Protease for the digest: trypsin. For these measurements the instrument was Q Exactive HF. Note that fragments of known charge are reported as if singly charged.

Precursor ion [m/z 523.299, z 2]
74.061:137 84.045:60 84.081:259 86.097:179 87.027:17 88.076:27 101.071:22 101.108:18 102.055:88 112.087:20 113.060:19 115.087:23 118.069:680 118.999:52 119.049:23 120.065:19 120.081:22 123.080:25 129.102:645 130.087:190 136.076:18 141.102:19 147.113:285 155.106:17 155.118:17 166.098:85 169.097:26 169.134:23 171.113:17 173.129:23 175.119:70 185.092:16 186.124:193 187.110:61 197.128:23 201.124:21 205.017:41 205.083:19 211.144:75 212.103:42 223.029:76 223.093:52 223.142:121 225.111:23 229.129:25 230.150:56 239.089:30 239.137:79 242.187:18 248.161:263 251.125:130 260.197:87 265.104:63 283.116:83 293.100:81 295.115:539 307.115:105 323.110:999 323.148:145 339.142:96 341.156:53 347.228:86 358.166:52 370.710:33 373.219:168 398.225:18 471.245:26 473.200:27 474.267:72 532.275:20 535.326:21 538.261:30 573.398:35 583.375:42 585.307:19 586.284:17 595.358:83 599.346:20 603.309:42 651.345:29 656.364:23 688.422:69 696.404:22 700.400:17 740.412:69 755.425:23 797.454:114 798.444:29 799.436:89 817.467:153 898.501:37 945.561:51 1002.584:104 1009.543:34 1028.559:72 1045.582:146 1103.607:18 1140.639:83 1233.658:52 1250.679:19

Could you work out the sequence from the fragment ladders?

The neutral mass calculated from the precursor m/z 523.299 and charge 2+ is 1044.583 Da.

y series, C-terminal residue first, counted from water plus a proton (19.018):
y1 147.113: +128.095 = K
y2 248.161: +101.048 = T
y3 347.228: +99.067 = V
y5 573.398: +226.170 = maybe L/I + L/I
y6 688.422: +115.024 = D
y7 817.467: +129.045 = E
y8 945.561: +128.094 = K
From the last y ion to the intact peptide (MH+): 100.03 = G with the terminal +43.01

b series | from N-terminus | start H+ (1.007):
b2 229.129: +228.122 = a gap that fits D + L/I, or E + V (order open)
b3 358.166: +129.037 = E
b4 473.200: +115.034 = D
b5 586.284: +113.084 = L/I
b7 798.444: +212.160 = a gap that fits L/I + V (order open)
Between the last b ion and the whole peptide (MH+ - H2O): 229.14 = a gap that fits K + T (order open)

Given the precursor mass, the b ion at 586.284 and the y ion at 347.228 break bonds that are 113.09 apart: L/I

Matched to (carb)-GKEDLLVTK, 1044.582 Da calc. The masses do not tell L from I, so that choice is not read from the ladders.

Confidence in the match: probable
Fragment assignments:
  147.113 y_1
  248.161 y_2
  347.228 y_3
  573.398 y_5
  688.422 y_6
  817.467 y_7
  945.561 y_8
  229.129 b_2
  358.166 b_3
  473.200 b_4
  586.284 b_5
  798.444 b_7
  129.102 y_1-H2O
  130.087 y_1-NH3
  230.150 y_2-H2O
  212.103 b_2-NH3
  74.061 immonium T
  84.045 immonium E-H2O
  84.081 immonium K-NH3
  86.097 immonium L/I
  101.108 immonium K
  102.055 immonium E